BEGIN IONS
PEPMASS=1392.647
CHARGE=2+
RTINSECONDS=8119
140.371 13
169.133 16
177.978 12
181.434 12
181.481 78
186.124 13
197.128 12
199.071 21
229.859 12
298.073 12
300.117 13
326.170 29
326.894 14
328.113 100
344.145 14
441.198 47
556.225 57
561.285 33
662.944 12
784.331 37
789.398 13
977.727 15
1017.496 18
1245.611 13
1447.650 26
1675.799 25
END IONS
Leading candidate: [Delta:H(2)C(2)]-DGELPVEDDIDLSDVELDDLGKDEL 0.40
Peak annotations:
169.133: internal PV-CO
186.124: internal GK
197.128: internal PV
199.071: b2
300.117: a3
326.170: internal PVE
328.113: b3
344.145: internal VED
441.198: b4
556.225: internal PVEDD
561.285: y5
789.398: y7
1017.496: y9
1245.611: y11
1675.799: y15

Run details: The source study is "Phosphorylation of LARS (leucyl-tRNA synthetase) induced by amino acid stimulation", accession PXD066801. The sample derives from Homo sapiens. Experimental condition: strain: HEK293T; material: cells; genotype: overexpression of FLAG-tagged LARS; extract: anti-FLAG affinity purification, in-gel digest of LARS band. For digestion, trypsin was used. Instrument of acquisition: Orbitrap Eclipse.